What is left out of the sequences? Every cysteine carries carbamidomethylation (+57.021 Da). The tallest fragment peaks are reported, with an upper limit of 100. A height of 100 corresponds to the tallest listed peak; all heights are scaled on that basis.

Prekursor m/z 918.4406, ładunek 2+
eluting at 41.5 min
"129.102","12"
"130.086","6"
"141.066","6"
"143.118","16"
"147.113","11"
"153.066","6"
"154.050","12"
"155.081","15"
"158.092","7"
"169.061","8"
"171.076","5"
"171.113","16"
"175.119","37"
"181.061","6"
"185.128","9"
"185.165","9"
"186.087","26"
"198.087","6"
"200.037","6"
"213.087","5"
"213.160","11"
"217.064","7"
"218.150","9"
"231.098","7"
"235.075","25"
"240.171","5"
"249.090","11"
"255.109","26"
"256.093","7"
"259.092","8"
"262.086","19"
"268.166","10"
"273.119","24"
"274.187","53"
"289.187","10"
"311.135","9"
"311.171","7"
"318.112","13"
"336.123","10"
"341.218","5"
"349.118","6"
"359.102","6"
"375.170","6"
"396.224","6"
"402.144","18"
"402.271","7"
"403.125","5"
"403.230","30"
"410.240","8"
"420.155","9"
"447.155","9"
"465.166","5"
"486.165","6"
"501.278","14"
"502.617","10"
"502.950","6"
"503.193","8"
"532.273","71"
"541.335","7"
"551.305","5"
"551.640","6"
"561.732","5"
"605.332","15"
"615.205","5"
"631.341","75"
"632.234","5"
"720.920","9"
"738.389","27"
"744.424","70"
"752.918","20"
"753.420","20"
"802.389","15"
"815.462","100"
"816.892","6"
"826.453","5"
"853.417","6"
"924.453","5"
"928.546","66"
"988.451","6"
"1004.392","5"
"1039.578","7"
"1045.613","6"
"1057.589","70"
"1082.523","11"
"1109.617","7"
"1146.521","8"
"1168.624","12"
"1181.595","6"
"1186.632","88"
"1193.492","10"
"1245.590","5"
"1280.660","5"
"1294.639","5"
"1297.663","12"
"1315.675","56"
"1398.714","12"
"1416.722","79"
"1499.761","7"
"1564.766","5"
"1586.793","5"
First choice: ANSM[Oxidation]TEEELALVEEVR - 0.99
Backbone bonds with an ion: 14 of 15 | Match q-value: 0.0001 | Protein match: NADP-dependent oxidoreductase domain protein (Cst_c10160, L7VMX5) | Species: Thermoclostridium stercorarium
Fragment annotation:
a2	158.092
b2-NH3	169.061
y1	175.119
internal LA	185.128
b2	186.087
internal TE-H2O	213.087
internal SM[Oxidation]-H2O	217.064
internal TE	231.098
internal SM[Oxidation]	235.075
internal M[Oxidation]T	249.090
b3-H2O	255.109
b3-NH3	256.093
internal EE	259.092
b3	273.119
y2	274.187
internal SM[Oxidation]T-H2O	318.112
internal SM[Oxidation]T	336.123
internal NSM[Oxidation]	349.118
b4-H2O	402.144
b4-NH3	403.125
y3	403.230
b4	420.155
internal SM[Oxidation]TE	465.166
b5-H2O	503.193
y4	532.273
y5	631.341
b6-H2O	632.234
y6	744.424
y7	815.462
y14-H2O^2	816.892
y8	928.546
b9-NH3	1004.392
y9-H2O	1039.578
y9	1057.589
y10-H2O	1168.624
y10	1186.632
y11-H2O	1297.663
y11	1315.675
y12-H2O	1398.714
y12	1416.722
y13-CH4SO	1499.761
y14-CH4SO	1586.793
Probable co-eluting peptide: VIQSIASGM[Oxidation]DVLPM[Oxidation]ITK, charge 2, m/z 917.99; its peaks: y1 147.113, b2 213.160, b3 341.218, b5 541.335, y5 605.332, y12 1294.639

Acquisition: Conditions of this sample: organism: SEM1b microbial consortium (Ruminiclostridium thermocellum, Coprothermobacter proteolyticus, Methanothermobacter thermautotrophicus and others); material: cells from culture; medium: spruce cellulose medium; time: 23 h. The digest was prepared with trypsin. MS instrument: Q Exactive | fragmentation: HCD.